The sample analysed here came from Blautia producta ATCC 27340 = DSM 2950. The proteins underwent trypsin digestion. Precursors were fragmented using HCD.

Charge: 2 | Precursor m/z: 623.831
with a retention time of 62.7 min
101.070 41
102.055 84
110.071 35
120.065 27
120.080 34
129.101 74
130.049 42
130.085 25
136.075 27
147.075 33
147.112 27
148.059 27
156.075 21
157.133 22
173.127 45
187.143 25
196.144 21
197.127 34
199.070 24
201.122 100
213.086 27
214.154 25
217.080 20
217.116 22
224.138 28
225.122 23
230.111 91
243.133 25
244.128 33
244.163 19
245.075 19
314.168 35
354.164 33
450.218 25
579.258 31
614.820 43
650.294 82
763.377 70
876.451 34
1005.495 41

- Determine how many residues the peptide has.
  Length: 11 residues.

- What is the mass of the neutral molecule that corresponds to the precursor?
  Neutral mass: 1245.647 Da; formula: (m/z − 1.00728) × 2.

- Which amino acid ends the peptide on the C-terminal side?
  Lysine (K).

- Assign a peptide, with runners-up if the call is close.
  QLELLAESSEK, almost certain

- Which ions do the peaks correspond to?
  101.07: a(1), 102.06: Imm-E, 129.10: y(1)-H2O, 130.09: y(1)-NH3, 147.11: y(1), 214.15: a(2), 224.14: b(2)-H2O, 225.12: b(2)-NH3, 314.17: internal LAE, 354.16: b(3)-NH3, 450.22: y(4), 579.26: y(5), 614.82: parent-H2O 2+, 650.29: y(6), 763.38: y(7), 1005.50: y(9)

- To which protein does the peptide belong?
  Uncharacterized protein (GXM18_09365, A0ABX6J6G7), residues 17 to 27.

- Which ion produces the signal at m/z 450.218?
  The ion observed at m/z 450.218 is y(4). It represents the last 4 residues (SSEK), charge 1+.

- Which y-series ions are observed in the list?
  y1, y4, y5, y6, y7 and y9.